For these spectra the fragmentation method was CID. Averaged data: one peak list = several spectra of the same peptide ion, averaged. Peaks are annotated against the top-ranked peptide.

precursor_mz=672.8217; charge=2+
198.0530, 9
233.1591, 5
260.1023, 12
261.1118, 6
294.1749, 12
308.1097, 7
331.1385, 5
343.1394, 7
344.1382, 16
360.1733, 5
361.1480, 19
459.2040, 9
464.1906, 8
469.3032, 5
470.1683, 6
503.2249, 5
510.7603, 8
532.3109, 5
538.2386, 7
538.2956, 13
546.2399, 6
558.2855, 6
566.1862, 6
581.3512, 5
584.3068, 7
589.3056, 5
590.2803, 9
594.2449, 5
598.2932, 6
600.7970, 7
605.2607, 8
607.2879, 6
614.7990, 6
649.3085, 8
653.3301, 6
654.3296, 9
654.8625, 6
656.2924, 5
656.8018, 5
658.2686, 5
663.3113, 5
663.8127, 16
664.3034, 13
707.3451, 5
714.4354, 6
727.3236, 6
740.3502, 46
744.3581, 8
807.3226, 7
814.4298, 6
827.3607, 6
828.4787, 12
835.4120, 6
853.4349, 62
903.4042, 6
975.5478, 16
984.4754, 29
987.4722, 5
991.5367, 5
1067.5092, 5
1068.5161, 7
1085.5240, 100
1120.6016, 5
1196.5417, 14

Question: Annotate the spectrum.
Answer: y2 +FK = 294.1749 | y4 +ML = 538.2956 | y5 +D = 653.3301 | y6 +S = 740.3502 | y7 +L = 853.4349 | y8 +M = 984.4754 | y9 +T = 1085.5240 | y10++ +Q = 607.2879 | b2 +MQ = 260.1023 | b3 +T = 361.1480 | b5 +ML = 605.2607 | b7 +SD = 807.3226 | y7-H2O = 835.4120 | y9-H2O = 1067.5092 | y10-NH3 = 1196.5417 | y10-H2O++ = 598.2932 | b3-H2O = 343.1394 | precursor-H2O++ = 663.8127 | precursor-NH3++ = 664.3034

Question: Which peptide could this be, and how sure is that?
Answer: MQTMLSDMLFK (confidence 0.99)

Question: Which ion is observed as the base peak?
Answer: m/z 1085.5240 is assigned as y9, that is, the last 9 residues (TMLSDMLFK), charge 1+.

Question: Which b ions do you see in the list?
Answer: b2, b3, b5 and b7.

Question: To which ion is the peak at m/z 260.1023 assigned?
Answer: Ion: b2. m/z: 260.1023. Corresponds to the first 2 residues (MQ), charge 1+.